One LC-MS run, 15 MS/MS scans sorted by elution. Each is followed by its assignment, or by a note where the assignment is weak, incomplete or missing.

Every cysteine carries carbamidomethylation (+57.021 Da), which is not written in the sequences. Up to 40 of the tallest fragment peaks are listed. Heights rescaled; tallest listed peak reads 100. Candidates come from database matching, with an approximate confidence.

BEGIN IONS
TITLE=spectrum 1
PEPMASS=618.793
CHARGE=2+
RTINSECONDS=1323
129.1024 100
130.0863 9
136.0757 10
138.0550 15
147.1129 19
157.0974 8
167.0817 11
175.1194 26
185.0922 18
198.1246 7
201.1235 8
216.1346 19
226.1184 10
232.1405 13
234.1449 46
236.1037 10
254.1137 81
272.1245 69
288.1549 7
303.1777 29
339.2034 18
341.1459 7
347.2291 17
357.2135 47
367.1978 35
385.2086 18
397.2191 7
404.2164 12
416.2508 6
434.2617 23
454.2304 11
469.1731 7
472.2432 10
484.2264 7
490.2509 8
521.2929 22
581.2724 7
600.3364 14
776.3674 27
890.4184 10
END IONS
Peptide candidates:
1. AM[Oxidation]KNPNFDQR, 60%
2. something unlisted, 40%
Measured neutral mass: 1235.571 Da
Labelled peaks:
175.1194: y1
303.1777: y2
776.3674: y6
890.4184: y7
397.2191: b4-CH4SO

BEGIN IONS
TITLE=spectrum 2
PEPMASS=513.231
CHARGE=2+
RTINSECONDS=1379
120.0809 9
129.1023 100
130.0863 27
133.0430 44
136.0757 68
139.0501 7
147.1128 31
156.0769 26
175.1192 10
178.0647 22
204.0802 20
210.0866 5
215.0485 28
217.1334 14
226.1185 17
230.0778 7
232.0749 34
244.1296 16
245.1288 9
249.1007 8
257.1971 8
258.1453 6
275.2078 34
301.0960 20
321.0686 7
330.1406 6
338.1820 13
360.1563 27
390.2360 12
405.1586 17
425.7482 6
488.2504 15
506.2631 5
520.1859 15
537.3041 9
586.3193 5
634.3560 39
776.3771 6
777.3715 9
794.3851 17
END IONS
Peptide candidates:
1. ACCPFDKK, 99%
Theoretical neutral mass: 1024.4470 Da; Matched intensity: 60%; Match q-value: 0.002; Protein's organism: Treponema denticola; Measured neutral mass: 1024.447 Da
Labelled peaks:
147.1128: y1
275.2078: y2
390.2360: y3
537.3041: y4
634.3560: y5
794.3851: y6
232.0749: b2
129.1023: y1-H2O
130.0863: y1-NH3
257.1971: y2-H2O
776.3771: y6-H2O
204.0802: a2
360.1563: internal-PFD
405.1586: internal-CPF
488.2504: internal-PFDK
520.1859: internal-CPFD
120.0809: imm(F)
133.0430: imm(C(cam))

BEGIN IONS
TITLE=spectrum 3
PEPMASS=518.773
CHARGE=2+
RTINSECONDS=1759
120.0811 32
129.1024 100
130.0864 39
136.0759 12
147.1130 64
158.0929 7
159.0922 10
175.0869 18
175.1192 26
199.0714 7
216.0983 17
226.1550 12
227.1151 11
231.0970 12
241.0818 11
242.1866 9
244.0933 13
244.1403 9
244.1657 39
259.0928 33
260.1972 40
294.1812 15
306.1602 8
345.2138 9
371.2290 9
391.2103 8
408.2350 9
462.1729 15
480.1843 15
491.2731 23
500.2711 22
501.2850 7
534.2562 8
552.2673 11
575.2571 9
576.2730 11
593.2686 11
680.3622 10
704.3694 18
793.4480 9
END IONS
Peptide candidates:
1. NELKEEFK, 85%
2. something unlisted, 15%
Theoretical neutral mass: 1035.5237 Da; Matched intensity: 47%; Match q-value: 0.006; Protein's organism: Treponema denticola; Measured neutral mass: 1035.531 Da
Labelled peaks:
147.1130: y1
294.1812: y2
552.2673: y4
680.3622: y5
793.4480: y6
244.0933: b2
129.1024: y1-H2O
130.0864: y1-NH3
534.2562: y4-H2O
216.0983: a2
371.2290: internal-ELK
500.2711: internal-ELKE
120.0811: imm(F)

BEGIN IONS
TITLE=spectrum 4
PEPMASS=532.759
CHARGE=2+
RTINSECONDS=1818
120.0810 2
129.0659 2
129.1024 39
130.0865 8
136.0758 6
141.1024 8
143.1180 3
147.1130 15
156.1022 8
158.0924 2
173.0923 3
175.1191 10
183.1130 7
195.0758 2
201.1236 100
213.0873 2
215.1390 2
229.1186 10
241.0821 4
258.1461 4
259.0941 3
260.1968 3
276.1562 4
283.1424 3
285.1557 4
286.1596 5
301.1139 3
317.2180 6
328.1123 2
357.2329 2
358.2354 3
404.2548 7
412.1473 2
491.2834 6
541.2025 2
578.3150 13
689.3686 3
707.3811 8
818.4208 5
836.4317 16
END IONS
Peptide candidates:
1. DIEESSSGIK, 98%
Theoretical neutral mass: 1063.5033 Da; Matched intensity: 65%; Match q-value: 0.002; Protein's organism: Treponema denticola; Measured neutral mass: 1063.503 Da
Labelled peaks:
147.1130: y1
260.1968: y2
317.2180: y3
404.2548: y4
491.2834: y5
578.3150: y6
229.1186: b2
129.1024: y1-H2O
130.0865: y1-NH3
201.1236: a2
241.0821: internal-EE-H2O
258.1461: internal-SGI
259.0941: internal-EE

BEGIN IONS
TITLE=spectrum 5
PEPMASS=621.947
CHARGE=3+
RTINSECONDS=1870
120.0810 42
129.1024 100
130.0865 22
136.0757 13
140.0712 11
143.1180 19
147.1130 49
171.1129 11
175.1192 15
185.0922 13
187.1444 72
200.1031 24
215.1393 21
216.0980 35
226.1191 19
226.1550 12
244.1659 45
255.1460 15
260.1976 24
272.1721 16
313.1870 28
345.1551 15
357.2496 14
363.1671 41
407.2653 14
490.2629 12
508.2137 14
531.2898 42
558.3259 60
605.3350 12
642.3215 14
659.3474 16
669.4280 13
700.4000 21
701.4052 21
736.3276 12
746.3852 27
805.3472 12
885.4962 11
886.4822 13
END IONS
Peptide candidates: not identified
Measured neutral mass: 1862.819 Da

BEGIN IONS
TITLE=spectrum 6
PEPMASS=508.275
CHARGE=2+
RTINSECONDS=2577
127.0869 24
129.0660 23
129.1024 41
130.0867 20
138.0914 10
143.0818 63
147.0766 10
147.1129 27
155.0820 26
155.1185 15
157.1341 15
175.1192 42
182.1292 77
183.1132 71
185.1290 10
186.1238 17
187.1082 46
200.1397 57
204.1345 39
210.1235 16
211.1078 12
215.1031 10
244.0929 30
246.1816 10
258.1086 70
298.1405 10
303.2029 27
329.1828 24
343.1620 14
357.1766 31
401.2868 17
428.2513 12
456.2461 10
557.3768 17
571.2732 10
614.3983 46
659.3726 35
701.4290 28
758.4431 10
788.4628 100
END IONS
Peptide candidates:
1. QEPISSNIK, 35%
2. something unlisted, 65%
Measured neutral mass: 1014.535 Da
Labelled peaks:
147.1129: y1
758.4431: y7
258.1086: b2
129.1024: y1-H2O
130.0867: y1-NH3

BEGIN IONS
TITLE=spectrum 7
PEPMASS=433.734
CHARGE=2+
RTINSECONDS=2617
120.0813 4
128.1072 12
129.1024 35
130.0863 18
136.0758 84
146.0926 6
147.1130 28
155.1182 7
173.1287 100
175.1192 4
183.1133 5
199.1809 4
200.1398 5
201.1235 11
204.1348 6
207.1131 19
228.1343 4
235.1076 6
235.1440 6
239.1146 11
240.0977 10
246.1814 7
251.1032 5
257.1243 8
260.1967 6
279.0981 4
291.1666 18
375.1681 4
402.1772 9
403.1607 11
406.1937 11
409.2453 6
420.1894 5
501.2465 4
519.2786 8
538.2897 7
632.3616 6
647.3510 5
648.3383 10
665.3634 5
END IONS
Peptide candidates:
1. YALLDSGK, 95%
Theoretical neutral mass: 865.4545 Da; Matched intensity: 46%; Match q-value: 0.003; Protein's organism: Treponema denticola; Measured neutral mass: 865.453 Da
Labelled peaks:
147.1130: y1
204.1348: y2
291.1666: y3
406.1937: y4
519.2786: y5
632.3616: y6
235.1076: b2
129.1024: y1-H2O
130.0863: y1-NH3
207.1131: a2
136.0758: imm(Y)

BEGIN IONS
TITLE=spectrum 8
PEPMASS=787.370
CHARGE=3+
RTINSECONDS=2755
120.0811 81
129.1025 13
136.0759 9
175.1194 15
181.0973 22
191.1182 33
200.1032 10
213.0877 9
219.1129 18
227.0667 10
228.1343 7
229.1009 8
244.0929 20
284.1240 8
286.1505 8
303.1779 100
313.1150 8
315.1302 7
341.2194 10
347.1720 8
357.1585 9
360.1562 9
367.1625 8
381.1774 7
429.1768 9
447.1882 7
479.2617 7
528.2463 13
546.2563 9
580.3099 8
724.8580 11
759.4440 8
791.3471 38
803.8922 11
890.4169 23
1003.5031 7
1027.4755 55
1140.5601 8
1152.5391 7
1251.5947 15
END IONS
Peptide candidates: no reliable match
Measured neutral mass: 2359.088 Da

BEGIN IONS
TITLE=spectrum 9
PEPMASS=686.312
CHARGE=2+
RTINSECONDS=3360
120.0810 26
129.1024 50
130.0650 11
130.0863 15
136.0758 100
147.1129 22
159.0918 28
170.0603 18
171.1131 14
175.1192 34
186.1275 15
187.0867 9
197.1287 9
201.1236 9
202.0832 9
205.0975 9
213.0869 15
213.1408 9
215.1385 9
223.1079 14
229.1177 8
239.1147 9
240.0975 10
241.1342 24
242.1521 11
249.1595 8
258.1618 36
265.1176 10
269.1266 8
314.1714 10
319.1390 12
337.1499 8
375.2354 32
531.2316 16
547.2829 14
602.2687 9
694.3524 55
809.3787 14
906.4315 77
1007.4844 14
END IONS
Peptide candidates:
1. GGSYTPDFGDSIR, 99%
Theoretical neutral mass: 1370.6103 Da; Matched intensity: 52%; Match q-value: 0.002; Protein's organism: Treponema denticola; Measured neutral mass: 1370.609 Da
Labelled peaks:
175.1192: y1
375.2354: y3
547.2829: y5
694.3524: y6
809.3787: y7
906.4315: y8
1007.4844: y9
202.0832: b3
201.1236: internal-SI
205.0975: internal-FG
213.0869: internal-PD
265.1176: internal-YT
120.0810: imm(F)
136.0758: imm(Y)

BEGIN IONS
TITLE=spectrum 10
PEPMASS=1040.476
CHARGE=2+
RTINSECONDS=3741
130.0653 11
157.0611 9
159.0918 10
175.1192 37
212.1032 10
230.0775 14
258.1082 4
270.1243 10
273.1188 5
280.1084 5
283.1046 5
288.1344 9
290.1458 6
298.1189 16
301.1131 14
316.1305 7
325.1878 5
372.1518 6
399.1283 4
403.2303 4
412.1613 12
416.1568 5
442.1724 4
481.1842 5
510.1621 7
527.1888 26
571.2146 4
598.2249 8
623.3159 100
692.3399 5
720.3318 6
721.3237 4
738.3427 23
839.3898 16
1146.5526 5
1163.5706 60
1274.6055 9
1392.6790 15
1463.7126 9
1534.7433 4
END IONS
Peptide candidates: unknown
Measured neutral mass: 2078.937 Da

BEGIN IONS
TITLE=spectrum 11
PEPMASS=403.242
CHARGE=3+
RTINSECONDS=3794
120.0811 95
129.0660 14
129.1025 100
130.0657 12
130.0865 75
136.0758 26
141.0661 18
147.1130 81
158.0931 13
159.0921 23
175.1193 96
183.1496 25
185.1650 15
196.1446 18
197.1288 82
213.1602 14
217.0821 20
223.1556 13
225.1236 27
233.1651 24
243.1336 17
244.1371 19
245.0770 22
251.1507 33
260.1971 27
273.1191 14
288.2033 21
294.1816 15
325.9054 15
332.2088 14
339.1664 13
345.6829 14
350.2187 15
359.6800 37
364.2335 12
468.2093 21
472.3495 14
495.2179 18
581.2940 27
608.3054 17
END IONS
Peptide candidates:
1. QLDELHLVIK, 75%
2. something unlisted, 25%
Measured neutral mass: 1206.704 Da
Labelled peaks:
147.1130: y1
260.1971: y2
472.3495: y4
129.1025: y1-H2O
130.0865: y1-NH3
225.1236: b2-NH3
339.1664: b3-H2O
468.2093: b4-H2O
581.2940: b5-H2O
359.6800: b6-H2O++
350.2187: internal-HLV
364.2335: internal-LHL
495.2179: internal-DELH

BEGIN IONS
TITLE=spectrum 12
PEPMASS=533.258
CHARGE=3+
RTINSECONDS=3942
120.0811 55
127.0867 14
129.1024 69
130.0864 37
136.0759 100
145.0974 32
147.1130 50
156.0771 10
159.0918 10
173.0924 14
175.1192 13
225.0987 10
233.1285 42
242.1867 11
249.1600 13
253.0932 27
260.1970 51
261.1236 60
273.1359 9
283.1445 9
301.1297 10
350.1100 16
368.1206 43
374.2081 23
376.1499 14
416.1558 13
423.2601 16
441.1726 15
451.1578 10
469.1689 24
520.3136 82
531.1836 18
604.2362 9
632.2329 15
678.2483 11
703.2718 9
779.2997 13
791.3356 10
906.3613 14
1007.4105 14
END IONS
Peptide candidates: no peptide assigned
Measured neutral mass: 1596.752 Da

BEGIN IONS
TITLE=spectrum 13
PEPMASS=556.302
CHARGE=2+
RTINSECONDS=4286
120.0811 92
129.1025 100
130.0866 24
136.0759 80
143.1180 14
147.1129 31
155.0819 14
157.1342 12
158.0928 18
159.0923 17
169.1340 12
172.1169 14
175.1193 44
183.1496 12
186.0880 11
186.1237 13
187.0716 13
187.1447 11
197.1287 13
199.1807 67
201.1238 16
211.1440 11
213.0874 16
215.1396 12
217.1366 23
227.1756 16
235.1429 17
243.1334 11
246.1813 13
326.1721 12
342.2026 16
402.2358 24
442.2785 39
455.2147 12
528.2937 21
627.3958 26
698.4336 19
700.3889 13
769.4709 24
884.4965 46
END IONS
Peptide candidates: no peptide assigned
Measured neutral mass: 1110.589 Da

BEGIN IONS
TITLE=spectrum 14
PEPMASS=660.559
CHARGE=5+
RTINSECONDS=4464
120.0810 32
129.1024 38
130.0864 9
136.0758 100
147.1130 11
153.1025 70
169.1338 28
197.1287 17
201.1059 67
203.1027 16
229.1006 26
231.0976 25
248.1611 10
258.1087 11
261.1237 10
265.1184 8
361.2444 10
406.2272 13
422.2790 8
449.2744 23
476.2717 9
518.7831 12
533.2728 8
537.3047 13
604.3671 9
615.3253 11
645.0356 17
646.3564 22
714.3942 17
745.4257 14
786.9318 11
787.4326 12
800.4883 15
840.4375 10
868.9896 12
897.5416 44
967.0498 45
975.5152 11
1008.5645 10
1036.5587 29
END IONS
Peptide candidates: unknown
Measured neutral mass: 3297.759 Da

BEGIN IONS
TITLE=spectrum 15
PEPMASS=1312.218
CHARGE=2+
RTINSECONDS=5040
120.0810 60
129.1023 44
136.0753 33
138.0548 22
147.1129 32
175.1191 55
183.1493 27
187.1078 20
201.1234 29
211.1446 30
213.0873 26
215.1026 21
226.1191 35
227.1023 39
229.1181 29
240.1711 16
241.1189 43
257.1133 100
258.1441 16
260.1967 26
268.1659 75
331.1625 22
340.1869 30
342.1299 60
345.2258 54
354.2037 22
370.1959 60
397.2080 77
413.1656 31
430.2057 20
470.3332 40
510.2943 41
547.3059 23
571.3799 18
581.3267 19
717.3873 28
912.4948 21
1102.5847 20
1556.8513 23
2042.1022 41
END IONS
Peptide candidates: unknown
Measured neutral mass: 2622.421 Da

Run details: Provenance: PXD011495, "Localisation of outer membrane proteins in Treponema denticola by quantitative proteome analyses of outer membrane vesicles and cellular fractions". Species sampled: Treponema denticola ATCC 35405. Sample conditions: strain: ATCC 35405. Proteins were proteolysed with trypsin. Acquired on Q Exactive with HCD.